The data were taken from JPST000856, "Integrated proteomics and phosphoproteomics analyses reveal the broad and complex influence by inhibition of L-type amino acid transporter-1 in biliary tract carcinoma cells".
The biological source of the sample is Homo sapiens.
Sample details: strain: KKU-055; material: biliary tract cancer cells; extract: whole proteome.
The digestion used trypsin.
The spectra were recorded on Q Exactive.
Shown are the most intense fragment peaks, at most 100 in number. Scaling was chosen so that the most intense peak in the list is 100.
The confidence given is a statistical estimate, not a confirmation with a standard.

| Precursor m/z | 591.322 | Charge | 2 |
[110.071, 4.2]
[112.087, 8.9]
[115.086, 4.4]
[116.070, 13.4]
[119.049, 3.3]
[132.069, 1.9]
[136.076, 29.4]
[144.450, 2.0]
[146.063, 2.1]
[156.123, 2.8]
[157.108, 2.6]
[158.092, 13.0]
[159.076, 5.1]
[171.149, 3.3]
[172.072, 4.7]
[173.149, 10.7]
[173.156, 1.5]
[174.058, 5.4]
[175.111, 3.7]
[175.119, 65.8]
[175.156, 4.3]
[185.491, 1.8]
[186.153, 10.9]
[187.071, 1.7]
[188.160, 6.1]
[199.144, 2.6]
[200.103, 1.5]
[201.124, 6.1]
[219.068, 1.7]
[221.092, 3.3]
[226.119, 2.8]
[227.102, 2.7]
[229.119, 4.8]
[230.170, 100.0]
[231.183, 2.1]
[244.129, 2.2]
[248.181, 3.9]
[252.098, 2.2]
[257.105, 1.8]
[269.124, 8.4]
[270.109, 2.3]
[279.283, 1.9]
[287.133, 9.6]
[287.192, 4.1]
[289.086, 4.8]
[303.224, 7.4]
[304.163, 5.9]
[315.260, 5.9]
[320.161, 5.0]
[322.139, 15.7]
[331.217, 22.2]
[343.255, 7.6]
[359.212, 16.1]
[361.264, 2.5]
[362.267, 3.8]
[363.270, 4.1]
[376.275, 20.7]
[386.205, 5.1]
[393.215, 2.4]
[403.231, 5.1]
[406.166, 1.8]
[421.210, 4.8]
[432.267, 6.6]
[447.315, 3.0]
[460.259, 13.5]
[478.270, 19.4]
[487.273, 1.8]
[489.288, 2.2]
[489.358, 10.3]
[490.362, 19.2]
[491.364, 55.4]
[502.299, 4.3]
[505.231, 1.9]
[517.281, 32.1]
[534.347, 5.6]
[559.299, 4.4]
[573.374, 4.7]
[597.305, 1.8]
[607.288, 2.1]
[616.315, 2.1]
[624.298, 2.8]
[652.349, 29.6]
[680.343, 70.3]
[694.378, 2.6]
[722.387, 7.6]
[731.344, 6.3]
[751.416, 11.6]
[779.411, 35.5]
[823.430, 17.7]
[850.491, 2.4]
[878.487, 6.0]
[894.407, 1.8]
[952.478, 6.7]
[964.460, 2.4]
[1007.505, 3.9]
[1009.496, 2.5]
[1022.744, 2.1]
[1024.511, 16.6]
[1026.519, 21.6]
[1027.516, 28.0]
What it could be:
  (tmt)-ETGYVVER (near certain)
Calculated mass: 1180.6291 Da | Observed mass: 1180.629 Da | Residues whose order the peaks leave open: none
Annotation: 112.087 -> R-NH3 immonium | 136.076 -> Y immonium | 157.108 -> y1-H2O | 158.092 -> y1-NH3 | 175.119 -> y1 | 230.170 -> cleaved tag | 287.133 -> y2-NH3 | 304.163 -> y2 | 320.161 -> int. GYV | 322.139 -> int. TGY | 331.217 -> a1 | 359.212 -> b1 | 386.205 -> y3-NH3 | 403.231 -> y3 | 421.210 -> int. TGYV | 432.267 -> a2 | 460.259 -> b2 | 489.288 -> a3 | 502.299 -> y4 | 517.281 -> b3 | 652.349 -> a4 | 680.343 -> b4 | 722.387 -> y6 | 751.416 -> a5 | 779.411 -> b5 | 823.430 -> y7 | 850.491 -> a6 | 878.487 -> b6